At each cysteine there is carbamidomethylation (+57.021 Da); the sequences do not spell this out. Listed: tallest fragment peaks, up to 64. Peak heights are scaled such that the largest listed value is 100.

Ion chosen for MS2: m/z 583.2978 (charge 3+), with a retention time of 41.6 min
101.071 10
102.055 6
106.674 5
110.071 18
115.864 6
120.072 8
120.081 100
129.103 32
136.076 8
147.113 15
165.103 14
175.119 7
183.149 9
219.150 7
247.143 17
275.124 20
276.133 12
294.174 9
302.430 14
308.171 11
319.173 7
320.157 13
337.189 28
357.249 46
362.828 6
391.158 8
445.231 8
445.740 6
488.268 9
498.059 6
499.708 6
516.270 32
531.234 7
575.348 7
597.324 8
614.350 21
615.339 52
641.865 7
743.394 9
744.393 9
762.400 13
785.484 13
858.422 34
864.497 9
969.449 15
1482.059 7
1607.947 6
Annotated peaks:
* 120.081 = immonium F
* 615.339 = b_6
* 357.249 = y_3
* 858.422 = y_8
* 129.103 = y_1-H2O
* 516.270 = b_5
* 614.350 = y_6
* 275.124 = b_2
* 110.071 = immonium H
* 247.143 = int(VF)
* 969.449 = y_9-NH3
* 147.113 = y_1
* 762.400 = b_7
* 276.133 = int(FQ)
* 308.171 = b_6(2+)
* 101.071 = immonium Q
* 744.393 = b_7-H2O
* 743.394 = y_7
* 445.231 = b_4
* 597.324 = b_6-H2O
* 219.150 = int(VF-CO)
* 102.055 = immonium E
* 445.740 = b_8(2+)
Match: HHGLAVFQDEGAEPLK (0.99)
Calculated mass: 1746.8689 Da
Precursor error: +1.5 ppm
Intensity explained: 70%
Precursor neutral mass: 1746.872 Da
Residues the ladder does not order: G3-L4, G11-E13, P14-L15

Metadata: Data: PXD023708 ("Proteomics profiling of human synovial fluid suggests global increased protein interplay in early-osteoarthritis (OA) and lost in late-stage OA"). The material is from Homo sapiens. Experimental condition: material: synovial fluid; clinical group: knee osteoarthritis. Protease used: trypsin. Fragment spectra were generated by HCD and measured on Q Exactive HF-X.